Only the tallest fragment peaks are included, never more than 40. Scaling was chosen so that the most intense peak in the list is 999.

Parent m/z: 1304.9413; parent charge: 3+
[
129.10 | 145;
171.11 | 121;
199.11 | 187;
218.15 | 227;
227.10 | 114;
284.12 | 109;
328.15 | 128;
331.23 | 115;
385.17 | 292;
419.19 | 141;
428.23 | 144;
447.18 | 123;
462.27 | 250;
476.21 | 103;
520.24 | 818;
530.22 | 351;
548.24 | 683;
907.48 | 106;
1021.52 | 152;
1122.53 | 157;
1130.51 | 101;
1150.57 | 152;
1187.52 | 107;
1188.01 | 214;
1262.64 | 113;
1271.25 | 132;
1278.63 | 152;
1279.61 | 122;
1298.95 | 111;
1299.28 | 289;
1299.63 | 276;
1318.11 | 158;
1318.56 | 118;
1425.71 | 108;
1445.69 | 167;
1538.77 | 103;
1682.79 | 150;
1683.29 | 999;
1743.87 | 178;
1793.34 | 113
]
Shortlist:
- TPEGYPSGSFGPTTAGRMDSYVDLFQENGGSMIMIAK isolated at M+1 (confidence 0.45)
- TPEGYPSGSFGPTTAGRMDSYVDLFQ[+0.9840]ENGGSMIMIAK (confidence 0.05)
Fragment matches for the leading candidate:
[
129.10 | 145 (y1-H2O);
171.11 | 121 (a2);
199.11 | 187 (b2);
218.15 | 227 (y2);
227.10 | 114 (int. PE);
284.12 | 109 (int. PEG);
328.15 | 128 (b3);
331.23 | 115 (y3);
385.17 | 292 (b4);
419.19 | 141 (n/a);
428.23 | 144 (n/a);
447.18 | 123 (int. PEGY);
462.27 | 250 (y4);
476.21 | 103 (int. PSGSF);
520.24 | 818 (a5);
530.22 | 351 (b5-H2O);
548.24 | 683 (b5);
907.48 | 106 (y9);
1021.52 | 152 (y10);
1122.53 | 157 (n/a);
1130.51 | 101 (n/a);
1150.57 | 152 (y11);
1187.52 | 107 (b23++);
1188.01 | 214 (b23++ iso1);
1262.64 | 113 (n/a);
1271.25 | 132 (n/a);
1278.63 | 152 (y12);
1279.61 | 122 (n/a);
1298.95 | 111 (n/a);
1299.28 | 289 (n/a);
1299.63 | 276 (n/a);
1318.11 | 158 (n/a);
1318.56 | 118 (n/a);
1425.71 | 108 (n/a);
1445.69 | 167 (n/a);
1538.77 | 103 (y14);
1682.79 | 150 (y32++);
1683.29 | 999 (y32++ iso1);
1743.87 | 178 (n/a);
1793.34 | 113 (n/a)
]

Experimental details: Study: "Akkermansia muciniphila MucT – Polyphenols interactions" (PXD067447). The specimen is from Akkermansia muciniphila ATCC BAA-835. The sample: strain: MucT (ATCC BAA-835); material: cells; medium: basal medium; treatment: vehicle control; time: 21 h. Proteins were proteolysed with trypsin. Setup: Orbitrap Exploris 480, HCD.